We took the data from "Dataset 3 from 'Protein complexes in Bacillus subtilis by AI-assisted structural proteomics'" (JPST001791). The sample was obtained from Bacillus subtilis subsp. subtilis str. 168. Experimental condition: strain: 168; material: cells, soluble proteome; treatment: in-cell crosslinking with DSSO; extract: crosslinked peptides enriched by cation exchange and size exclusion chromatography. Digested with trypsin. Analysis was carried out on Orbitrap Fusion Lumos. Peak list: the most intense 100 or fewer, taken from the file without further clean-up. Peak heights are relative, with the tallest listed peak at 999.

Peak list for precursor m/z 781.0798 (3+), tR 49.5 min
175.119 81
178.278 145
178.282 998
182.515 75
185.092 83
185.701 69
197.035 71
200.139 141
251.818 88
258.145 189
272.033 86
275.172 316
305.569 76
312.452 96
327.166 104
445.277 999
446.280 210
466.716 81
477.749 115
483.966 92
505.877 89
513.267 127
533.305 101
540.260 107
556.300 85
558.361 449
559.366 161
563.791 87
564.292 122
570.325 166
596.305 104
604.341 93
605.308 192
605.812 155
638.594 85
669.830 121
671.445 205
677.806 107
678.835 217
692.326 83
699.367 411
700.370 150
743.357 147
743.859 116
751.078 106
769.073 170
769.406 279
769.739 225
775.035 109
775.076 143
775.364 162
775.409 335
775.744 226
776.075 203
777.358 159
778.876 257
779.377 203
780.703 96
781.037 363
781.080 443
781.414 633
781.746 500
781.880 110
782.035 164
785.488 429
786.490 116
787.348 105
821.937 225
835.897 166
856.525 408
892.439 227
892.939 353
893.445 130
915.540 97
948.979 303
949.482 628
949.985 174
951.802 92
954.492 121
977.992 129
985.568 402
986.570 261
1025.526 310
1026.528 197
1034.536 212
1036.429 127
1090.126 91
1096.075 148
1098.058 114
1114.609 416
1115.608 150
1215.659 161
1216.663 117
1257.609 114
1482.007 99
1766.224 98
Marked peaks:
m/z 185.092: PS internal
m/z 200.139: b2
m/z 258.145: y2-NH3
m/z 275.172: y2
m/z 327.166: PSAA internal
m/z 445.277: y4
m/z 446.280: y4 iso1
m/z 477.749: b9 2+
m/z 513.267: b10 2+
m/z 558.361: y5
m/z 559.366: y5 iso1
m/z 563.791: b11 2+
m/z 564.292: b11 2+ iso1
m/z 570.325: b5
m/z 605.308: b12-H2O 2+
m/z 605.812: b12-H2O 2+ iso1
m/z 669.830: b13-H2O 2+
m/z 671.445: y6
m/z 678.835: b13 2+
m/z 699.367: b6
m/z 700.370: b6 iso1
m/z 743.357: b14 2+
m/z 743.859: b14 2+ iso1
m/z 775.076: p-H2O 3+
m/z 775.409: p-NH3 3+
m/z 775.744: p-NH3 3+ iso1
m/z 776.075: p-NH3 3+ iso2
m/z 778.876: b15 2+
m/z 779.377: b15 2+ iso1
m/z 781.080: p 3+
m/z 781.414: p 3+ iso1
m/z 781.746: p 3+ iso2
m/z 785.488: y7
m/z 786.490: y7 iso1
m/z 821.937: y16 2+
m/z 835.897: b16 2+
m/z 856.525: y8
m/z 892.439: b17 2+
m/z 892.939: b17 2+ iso1
m/z 893.445: b17 2+ iso2
m/z 948.979: b18 2+
m/z 949.482: b18 2+ iso1
m/z 949.985: b18 2+ iso2
m/z 954.492: b9
m/z 985.568: y9
m/z 986.570: y9 iso1
m/z 1025.526: b10
m/z 1026.528: b10 iso1
m/z 1098.058: b21 2+
m/z 1114.609: y10
m/z 1115.608: y10 iso1
m/z 1215.659: y11
m/z 1216.663: y11 iso1
Top candidate: AKQELEPSAATTEEANILGIQK
P(correct): 0.99
Mods: none
Chemical formula: C100H169N27O37
Theoretical neutral mass: 2340.2173 Da
Precursor error: +0.1 ppm
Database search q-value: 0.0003
Protein match: HTH-type transcriptional repressor NagR (nagR, O34817)
Protein's organism: Bacillus subtilis
Order not shown by the fragments: A1-K2, Q3-L5, P7-A9, G19-I20